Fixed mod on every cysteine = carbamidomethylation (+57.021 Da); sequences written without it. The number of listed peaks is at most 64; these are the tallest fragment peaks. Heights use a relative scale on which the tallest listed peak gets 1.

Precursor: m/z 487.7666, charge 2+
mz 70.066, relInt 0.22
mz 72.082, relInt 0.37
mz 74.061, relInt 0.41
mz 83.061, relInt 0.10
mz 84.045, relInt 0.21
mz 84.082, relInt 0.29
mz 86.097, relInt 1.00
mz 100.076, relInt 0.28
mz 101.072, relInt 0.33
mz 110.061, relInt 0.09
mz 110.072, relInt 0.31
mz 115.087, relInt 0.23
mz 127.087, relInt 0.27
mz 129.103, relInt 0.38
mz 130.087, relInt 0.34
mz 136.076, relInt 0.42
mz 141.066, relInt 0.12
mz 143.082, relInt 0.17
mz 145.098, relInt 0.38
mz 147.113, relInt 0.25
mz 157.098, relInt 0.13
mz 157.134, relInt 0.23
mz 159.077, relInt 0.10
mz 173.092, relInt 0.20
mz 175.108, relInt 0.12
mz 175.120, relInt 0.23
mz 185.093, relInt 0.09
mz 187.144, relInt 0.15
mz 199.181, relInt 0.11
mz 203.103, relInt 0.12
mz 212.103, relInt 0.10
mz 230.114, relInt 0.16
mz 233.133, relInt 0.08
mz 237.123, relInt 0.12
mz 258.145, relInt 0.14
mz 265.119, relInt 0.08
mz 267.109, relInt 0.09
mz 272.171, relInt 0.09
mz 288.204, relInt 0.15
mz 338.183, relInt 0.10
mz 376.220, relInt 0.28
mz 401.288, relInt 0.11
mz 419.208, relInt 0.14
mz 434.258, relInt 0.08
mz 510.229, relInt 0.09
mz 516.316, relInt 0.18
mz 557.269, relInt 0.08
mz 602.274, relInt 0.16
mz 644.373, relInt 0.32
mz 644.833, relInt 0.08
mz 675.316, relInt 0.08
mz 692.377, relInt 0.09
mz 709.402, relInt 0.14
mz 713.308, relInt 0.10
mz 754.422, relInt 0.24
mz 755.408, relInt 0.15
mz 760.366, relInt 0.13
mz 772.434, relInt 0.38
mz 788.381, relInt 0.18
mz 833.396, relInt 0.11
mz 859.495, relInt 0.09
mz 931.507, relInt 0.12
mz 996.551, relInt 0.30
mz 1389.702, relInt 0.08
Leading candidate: TTQQDILR - firm
Modified residues: none
Molecular formula: C40H71N13O15
Error: -0.6 ppm
Backbone bonds with an ion: 6 of 7
Stretches of unproven order: none
Identified fragments:
175.120  y1
288.204  y2
401.288  y3
516.316  y4
644.373  y5
772.434  y6
203.103  b2
754.422  y6-H2O
755.408  y6-NH3
185.093  b2-H2O
74.061  a1
175.108  a2
84.045  imm(Q-NH3)
86.097  imm(L/I)
101.072  imm(Q)

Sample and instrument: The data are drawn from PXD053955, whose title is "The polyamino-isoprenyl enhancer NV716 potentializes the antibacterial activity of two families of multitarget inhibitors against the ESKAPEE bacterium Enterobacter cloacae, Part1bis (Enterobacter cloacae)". The sample is from Enterobacter cloacae. The sample: strain: ATCC 23355; material: cell lysate; extract: streptavidin enrichment of click-labelled proteins. Digestion: trypsin. Acquired on Q Exactive Plus. Note that fragments of known charge are reported as if singly charged.